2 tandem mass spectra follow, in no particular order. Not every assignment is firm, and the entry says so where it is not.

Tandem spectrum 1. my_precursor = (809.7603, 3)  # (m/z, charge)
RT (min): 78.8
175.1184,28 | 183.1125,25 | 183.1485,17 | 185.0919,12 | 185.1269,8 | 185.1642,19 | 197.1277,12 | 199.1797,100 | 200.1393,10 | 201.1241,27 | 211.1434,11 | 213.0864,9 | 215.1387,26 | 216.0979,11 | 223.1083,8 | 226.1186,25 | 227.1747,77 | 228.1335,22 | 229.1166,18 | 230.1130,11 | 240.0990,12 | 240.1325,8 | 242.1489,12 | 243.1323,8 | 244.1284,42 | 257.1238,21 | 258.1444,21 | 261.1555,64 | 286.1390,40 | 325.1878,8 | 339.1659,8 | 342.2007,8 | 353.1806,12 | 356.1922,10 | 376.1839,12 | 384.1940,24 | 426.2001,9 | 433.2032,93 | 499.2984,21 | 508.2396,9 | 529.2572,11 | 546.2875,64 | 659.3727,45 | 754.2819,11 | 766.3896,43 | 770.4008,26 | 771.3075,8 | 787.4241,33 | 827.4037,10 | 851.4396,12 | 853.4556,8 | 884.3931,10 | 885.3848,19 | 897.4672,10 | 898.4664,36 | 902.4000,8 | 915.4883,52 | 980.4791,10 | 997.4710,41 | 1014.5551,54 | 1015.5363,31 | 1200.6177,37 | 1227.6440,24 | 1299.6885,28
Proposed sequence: IILDDNTETIVE(+57.02)VQQLLGDNK (90%)
Chemical formula: C104H175N27O39
Theoretical neutral mass: 2426.2540 Da
Neutral mass: 2426.259 Da
Ion assignments:
175.1184,28 unknown | 183.1125,25 unknown | 183.1485,17 unknown | 185.0919,12 unknown | 185.1269,8 unknown | 185.1642,19 unknown | 197.1277,12 int. TI-H2O | 199.1797,100 a2 | 200.1393,10 int. VQ-CO | 201.1241,27 int. LD-CO | 211.1434,11 unknown | 213.0864,9 unknown | 215.1387,26 int. TI | 216.0979,11 int. NT | 223.1083,8 unknown | 226.1186,25 unknown | 227.1747,77 b2 | 228.1335,22 int. VQ | 229.1166,18 int. LD | 230.1130,11 unknown | 240.0990,12 unknown | 240.1325,8 unknown | 242.1489,12 int. QL | 243.1323,8 unknown | 244.1284,42 y2-NH3 | 257.1238,21 int. QQ | 258.1444,21 int. VE(+57.02)-CO | 261.1555,64 y2 | 286.1390,40 int. VE(+57.02) | 325.1878,8 unknown | 339.1659,8 unknown | 342.2007,8 int. ILD | 353.1806,12 unknown | 356.1922,10 int. VQQ | 376.1839,12 y3 | 384.1940,24 unknown | 426.2001,9 unknown | 433.2032,93 y4 | 499.2984,21 unknown | 508.2396,9 unknown | 529.2572,11 y5-NH3 | 546.2875,64 y5 | 659.3727,45 y6 | 754.2819,11 unknown | 766.3896,43 unknown | 770.4008,26 y7-NH3 | 771.3075,8 unknown | 787.4241,33 y7 | 827.4037,10 unknown | 851.4396,12 unknown | 853.4556,8 unknown | 884.3931,10 unknown | 885.3848,19 unknown | 897.4672,10 unknown | 898.4664,36 y8-NH3 | 902.4000,8 unknown | 915.4883,52 y8 | 980.4791,10 unknown | 997.4710,41 unknown | 1014.5551,54 y9 | 1015.5363,31 unknown | 1200.6177,37 y10 | 1227.6440,24 b11 | 1299.6885,28 y11

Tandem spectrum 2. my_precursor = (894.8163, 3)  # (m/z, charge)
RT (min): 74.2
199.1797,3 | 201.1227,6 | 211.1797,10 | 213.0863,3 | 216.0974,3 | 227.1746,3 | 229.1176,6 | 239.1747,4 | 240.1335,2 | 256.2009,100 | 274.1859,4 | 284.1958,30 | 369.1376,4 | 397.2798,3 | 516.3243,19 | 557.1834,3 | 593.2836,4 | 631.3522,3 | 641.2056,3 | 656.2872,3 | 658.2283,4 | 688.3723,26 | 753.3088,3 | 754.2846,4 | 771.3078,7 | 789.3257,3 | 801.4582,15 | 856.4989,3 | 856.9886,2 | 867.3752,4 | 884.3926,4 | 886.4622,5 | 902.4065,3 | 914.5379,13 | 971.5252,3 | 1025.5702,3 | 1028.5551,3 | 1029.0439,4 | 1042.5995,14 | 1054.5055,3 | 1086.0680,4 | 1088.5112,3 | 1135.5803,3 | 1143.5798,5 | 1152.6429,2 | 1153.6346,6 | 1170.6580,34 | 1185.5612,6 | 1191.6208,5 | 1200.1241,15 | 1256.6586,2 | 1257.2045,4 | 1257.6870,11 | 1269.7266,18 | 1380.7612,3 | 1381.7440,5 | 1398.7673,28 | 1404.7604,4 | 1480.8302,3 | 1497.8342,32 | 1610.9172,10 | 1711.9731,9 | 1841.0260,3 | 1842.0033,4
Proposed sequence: (+57.02)-IILDDNTETIVEVQQLLGDNKVR (80%); else something unlisted (20%)
Neutral mass: 2681.427 Da
Ion assignments:
199.1797,3 int. IL-CO | 201.1227,6 int. LD-CO | 211.1797,10 unknown | 213.0863,3 unknown | 216.0974,3 int. NT | 227.1746,3 int. IL | 229.1176,6 int. LD | 239.1747,4 unknown | 240.1335,2 unknown | 256.2009,100 a2 | 274.1859,4 y2 | 284.1958,30 b2 | 369.1376,4 unknown | 397.2798,3 b3 | 516.3243,19 y4 | 557.1834,3 unknown | 593.2836,4 unknown | 631.3522,3 y5 | 641.2056,3 unknown | 656.2872,3 unknown | 658.2283,4 unknown | 688.3723,26 y6 | 753.3088,3 unknown | 754.2846,4 unknown | 771.3078,7 unknown | 789.3257,3 unknown | 801.4582,15 y7 | 856.4989,3 unknown | 856.9886,2 unknown | 867.3752,4 unknown | 884.3926,4 unknown | 886.4622,5 unknown | 902.4065,3 unknown | 914.5379,13 y8 | 971.5252,3 y17^2 | 1025.5702,3 y9-NH3 | 1028.5551,3 y18^2 | 1029.0439,4 unknown | 1042.5995,14 y9 | 1054.5055,3 b9-H2O | 1086.0680,4 y19^2 | 1088.5112,3 unknown | 1135.5803,3 unknown | 1143.5798,5 y20^2 | 1152.6429,2 y10-H2O | 1153.6346,6 y10-NH3 | 1170.6580,34 y10 | 1185.5612,6 unknown | 1191.6208,5 y21-NH3^2 | 1200.1241,15 y21^2 | 1256.6586,2 y22^2 | 1257.2045,4 unknown | 1257.6870,11 unknown | 1269.7266,18 y11 | 1380.7612,3 y12-H2O | 1381.7440,5 y12-NH3 | 1398.7673,28 y12 | 1404.7604,4 unknown | 1480.8302,3 unknown | 1497.8342,32 y13 | 1610.9172,10 y14 | 1711.9731,9 y15 | 1841.0260,3 y16 | 1842.0033,4 unknown

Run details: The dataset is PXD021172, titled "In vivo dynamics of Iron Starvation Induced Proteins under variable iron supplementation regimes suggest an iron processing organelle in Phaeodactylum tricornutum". The biological material was derived from Phaeodactylum tricornutum. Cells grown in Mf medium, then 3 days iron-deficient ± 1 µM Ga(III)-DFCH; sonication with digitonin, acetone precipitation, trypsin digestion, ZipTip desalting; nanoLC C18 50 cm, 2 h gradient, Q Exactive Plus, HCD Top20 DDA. Conditions of this sample: material: cells. For digestion, trypsin was used. Data were collected on Q Exactive Plus.